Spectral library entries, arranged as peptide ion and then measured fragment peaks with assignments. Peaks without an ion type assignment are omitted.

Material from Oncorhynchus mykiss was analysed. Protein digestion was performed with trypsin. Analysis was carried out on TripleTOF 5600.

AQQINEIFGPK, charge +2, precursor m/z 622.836
1045.570: 100 y9
1001.504: 13 b9
917.505: 68 y8
804.429: 52 y7
690.387: 20 y6
561.341: 26 y5
537.270: 19 b5-H2O
448.257: 42 y4
357.179: 13 internal-INE
328.158: 19 b3
301.188: 16 y3
244.165: 10 y2
Confidence in the match: 99%

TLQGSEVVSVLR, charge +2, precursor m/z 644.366
1073.587: 61 y10
1056.554: 22 y10-NH3
1055.584: 25 y10-H2O
945.541: 100 y9
888.519: 40 y8
801.481: 40 y7
672.441: 36 y6
573.367: 33 y5
474.307: 24 y4
343.196: 16 b3
325.187: 11 b3-H2O
299.170: 11 internal-LQG
271.177: 8 y2-NH3
215.140: 24 b2
Confidence in the match: 99%

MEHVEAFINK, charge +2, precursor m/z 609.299
957.533: 15 y8
957.472: 14 b8
939.430: 14 b8-H2O
844.377: 28 b7
721.392: 93 y6
703.369: 28 y6-H2O
697.302: 45 b6
592.348: 28 y5
479.267: 64 y8++
398.150: 100 b3
261.160: 50 y2
244.127: 28 y2-NH3
233.098: 14 a2
Confidence in the match: 99%

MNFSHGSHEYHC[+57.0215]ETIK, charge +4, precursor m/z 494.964
1828.773: 40 y15-NH3
1360.605: 60 y11
1079.493: 33 y8
950.443: 34 y7
792.851: 40 y13++
787.385: 87 y6
650.319: 46 y5
633.290: 44 y5-NH3
615.939: 100 y15+++
577.924: 67 y14+++
393.166: 33 b3
282.121: 40 internal-SHG
260.197: 20 y2
246.088: 60 b2
Confidence in the match: 99%